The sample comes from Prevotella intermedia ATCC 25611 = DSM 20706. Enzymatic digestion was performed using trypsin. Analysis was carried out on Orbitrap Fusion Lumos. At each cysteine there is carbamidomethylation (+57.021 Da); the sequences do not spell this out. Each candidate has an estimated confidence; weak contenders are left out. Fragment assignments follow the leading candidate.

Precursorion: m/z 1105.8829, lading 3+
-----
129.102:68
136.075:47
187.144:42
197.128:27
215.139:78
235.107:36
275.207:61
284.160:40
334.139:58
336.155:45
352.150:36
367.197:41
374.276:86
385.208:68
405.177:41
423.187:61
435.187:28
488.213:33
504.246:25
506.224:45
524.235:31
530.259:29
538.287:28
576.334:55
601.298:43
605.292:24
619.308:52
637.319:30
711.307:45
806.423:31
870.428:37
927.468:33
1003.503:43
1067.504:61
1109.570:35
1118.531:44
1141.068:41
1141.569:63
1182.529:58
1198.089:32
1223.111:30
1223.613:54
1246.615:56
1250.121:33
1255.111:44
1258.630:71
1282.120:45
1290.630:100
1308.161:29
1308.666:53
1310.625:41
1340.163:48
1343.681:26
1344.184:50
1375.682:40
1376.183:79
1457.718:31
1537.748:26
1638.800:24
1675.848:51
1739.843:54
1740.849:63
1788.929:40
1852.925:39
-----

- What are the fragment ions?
  m/z 275.207: y2
m/z 374.276: y3
m/z 576.334: y5
m/z 806.423: y7
m/z 1067.504: y9
m/z 1182.529: y10
m/z 1310.625: y11
m/z 1537.748: y13
m/z 1638.800: y14
m/z 1739.843: y15
m/z 870.428: y15++
m/z 1852.925: y16
m/z 1141.068: y21++
m/z 1198.089: y22++
m/z 1255.111: y23++
m/z 1290.630: y24++
m/z 1340.163: y25++
m/z 1375.682: y26++
m/z 215.139: b2
m/z 637.319: b6
m/z 129.102: y1-H2O
m/z 1003.503: y9-CH4SO
m/z 1118.531: y10-CH4SO
m/z 1675.848: y15-CH4SO
m/z 1788.929: y16-CH4SO
m/z 1223.111: y23-CH4SO++
m/z 1258.630: y24-CH4SO++
m/z 1282.120: y24-NH3++
m/z 1308.161: y25-CH4SO++
m/z 1343.681: y26-CH4SO++
m/z 197.128: b2-H2O
m/z 284.160: b3-H2O
m/z 385.208: b4-H2O
m/z 619.308: b6-H2O
m/z 1246.615: b24-H2O++
m/z 187.144: a2
m/z 235.107: internal YA
m/z 334.139: internal STY-H2O
m/z 336.155: internal TYA
m/z 352.150: internal STY
m/z 423.187: internal STYA
m/z 136.075: imm(Y)
m/z 1141.569: y21++ iso1
m/z 1223.613: y23-CH4SO++ iso1
m/z 1308.666: y25-CH4SO++ iso1
m/z 1344.184: y26-CH4SO++ iso1
m/z 1376.183: y26++ iso1
m/z 1740.849: y15 iso1

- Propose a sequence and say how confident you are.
  #1 LTSTYAVANNGGNTVITTNLKDNM[+15.9949]TESDVKK [99%]

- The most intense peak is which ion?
  The peak at m/z 1290.630 is y24++: the last 24 residues (ANNGGNTVITTNLKDNMTESDVKK), charge 2+.